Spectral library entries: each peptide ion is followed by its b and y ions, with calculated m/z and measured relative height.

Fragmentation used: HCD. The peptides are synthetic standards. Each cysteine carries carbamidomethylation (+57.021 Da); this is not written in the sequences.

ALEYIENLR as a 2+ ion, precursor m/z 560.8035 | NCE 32
175.119	10	y1
185.128	71	b2
288.203	5	y2
314.171	24	b3
322.690	4	y5^2+
402.246	22	y3
404.222	2	y6^2+
477.234	5	b4
531.289	62	y4
644.373	65	y5
807.436	100	y6
936.479	99	y7
1049.563	2	y8

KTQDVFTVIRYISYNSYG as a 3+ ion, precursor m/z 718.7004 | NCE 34
230.150	10	b2
239.103	100	y2
326.135	10	y3
358.208	10	b3
473.235	30	b4
572.304	35	b5
594.840	35	b10^2+
676.372	35	b11^2+
732.914	45	b12^2+
776.430	55	b13^2+
820.420	15	b7
857.962	30	b14^2+
914.983	45	b15^2+
919.488	10	b8
958.499	35	b16^2+

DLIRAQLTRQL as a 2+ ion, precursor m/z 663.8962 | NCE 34
132.102	13	y1
229.118	24	b2
260.160	5	y2
416.262	3	y3
493.299	7	y8^2+
498.303	10	b4
517.309	6	y4
534.320	23	b9^2+
549.841	26	y9^2+
598.349	10	b10^2+
606.383	100	y10^2+
630.393	6	y5
697.399	11	b6
758.452	11	y6
810.483	12	b7
829.489	29	y7
911.531	10	b8

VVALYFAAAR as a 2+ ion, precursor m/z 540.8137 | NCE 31
175.119	6	y1
199.144	48	b2
246.156	2	y2
270.181	38	b3
317.193	4	y3
349.685	2	y6^2+
383.265	5	b4
388.230	14	y4
535.299	39	y5
698.362	67	y6
811.446	28	y7
882.483	100	y8
981.552	6	y9

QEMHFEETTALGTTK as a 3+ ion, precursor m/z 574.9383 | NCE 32
147.113	60	y1
248.160	39	y2
258.108	18	b2
349.208	17	y3
406.230	100	y4
519.314	100	y5
526.208	10	b4
590.351	94	y6
667.833	9	y12^2+
691.398	73	y7
733.353	12	y13^2+
792.446	39	y8
921.489	26	y9
931.361	10	b7
1050.531	21	y10
1197.600	8	y11

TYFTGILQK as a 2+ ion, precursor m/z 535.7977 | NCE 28
147.113	11	y1
265.118	38	b2
275.171	5	y2
388.255	8	y3
403.742	4	y7^2+
412.187	4	b3
558.361	16	y5
659.409	33	y6
806.477	100	y7
969.540	5	y8

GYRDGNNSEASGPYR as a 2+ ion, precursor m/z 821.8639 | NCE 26
175.119	42	y1
221.092	6	b2
377.193	28	b3
435.235	14	y3
492.220	100	b4
579.289	16	y5
650.326	82	y6
711.821	8	y13^2+
777.327	8	b7
779.368	13	y7
793.353	13	y14^2+
866.400	22	y8
993.402	54	b9
1064.439	14	b10
1151.508	86	y11
1266.535	27	y12
1468.609	8	b14

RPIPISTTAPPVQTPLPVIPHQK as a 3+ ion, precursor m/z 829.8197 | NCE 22
147.113	3	y1
275.171	3	y2
409.748	13	y7^2+
509.283	33	y4
514.816	36	y9^2+
517.803	9	b10^2+
565.340	13	y10^2+
566.330	10	b11^2+
615.864	14	b12^2+
629.369	14	y11^2+
679.893	26	b13^2+
730.417	88	b14^2+
775.956	100	y14^2+
818.488	45	y7
835.485	23	b16^2+
933.546	5	b18^2+
937.547	88	b9
990.088	22	b19^2+
1028.625	89	y9
1129.673	19	y10
1230.720	17	b12
1257.731	4	y11
1356.800	3	y12
1358.779	11	b13
1459.827	20	b14

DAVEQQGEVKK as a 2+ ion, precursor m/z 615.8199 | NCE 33
147.113	22	y1
187.071	84	b2
275.208	22	y2
286.140	48	b3
374.276	15	y3
408.732	5	y7^2+
415.182	15	b4
473.254	22	y8^2+
503.319	5	y4
522.788	54	y9^2+
543.241	5	b5
558.306	15	y10^2+
560.340	34	y5
688.399	26	y6
728.321	3	b7
816.457	43	y7
857.364	5	b8
945.500	100	y8
956.432	4	b9
1044.568	19	y9

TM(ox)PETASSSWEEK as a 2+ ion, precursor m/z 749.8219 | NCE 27
147.113	1	y1
249.090	49	b2
276.155	2	y2
405.198	1	y3
475.186	1	b4
591.277	2	y4
625.780	60	y11^2+
678.309	2	y5
699.298	3	y12^2+
765.341	3	y6
852.373	7	y7
923.411	7	y8
1024.458	13	y9
1153.501	3	y10
1250.554	100	y11